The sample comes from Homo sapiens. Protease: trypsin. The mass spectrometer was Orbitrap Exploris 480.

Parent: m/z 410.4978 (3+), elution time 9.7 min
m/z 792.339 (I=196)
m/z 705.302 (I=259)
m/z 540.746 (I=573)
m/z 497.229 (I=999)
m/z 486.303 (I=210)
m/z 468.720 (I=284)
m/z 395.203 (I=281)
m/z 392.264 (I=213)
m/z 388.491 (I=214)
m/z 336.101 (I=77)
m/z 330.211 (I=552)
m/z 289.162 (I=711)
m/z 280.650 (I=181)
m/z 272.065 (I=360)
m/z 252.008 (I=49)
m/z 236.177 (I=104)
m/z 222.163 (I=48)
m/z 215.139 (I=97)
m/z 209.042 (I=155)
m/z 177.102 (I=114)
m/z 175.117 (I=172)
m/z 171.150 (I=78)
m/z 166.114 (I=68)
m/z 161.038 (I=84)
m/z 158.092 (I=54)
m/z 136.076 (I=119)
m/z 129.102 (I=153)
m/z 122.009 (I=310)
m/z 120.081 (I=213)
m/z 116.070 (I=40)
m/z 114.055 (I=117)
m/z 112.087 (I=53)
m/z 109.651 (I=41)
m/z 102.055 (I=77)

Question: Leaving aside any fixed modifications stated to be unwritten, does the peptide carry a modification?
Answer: Yes. On the peptide: methylthio (MMTS) blocking on C1.

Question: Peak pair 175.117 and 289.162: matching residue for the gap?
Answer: The gap equals 114.045 and corresponds to asparagine (N), which has a residue mass of 114.043.

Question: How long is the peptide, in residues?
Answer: Length: 10 residues.

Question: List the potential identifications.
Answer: C[+45.9877]SGFNDRDNR [almost certain]

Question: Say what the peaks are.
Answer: y1 at 175.12, y2 at 289.16, y4^2 at 280.65, y7^2 at 468.72, y8^2 at 497.23, y9^2 at 540.75, y1-NH3 at 158.09, a1 at 122.01, a2 at 209.04, immonium R-NH3 at 112.09, immonium F at 120.08

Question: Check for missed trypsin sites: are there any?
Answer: n = 1; after R7.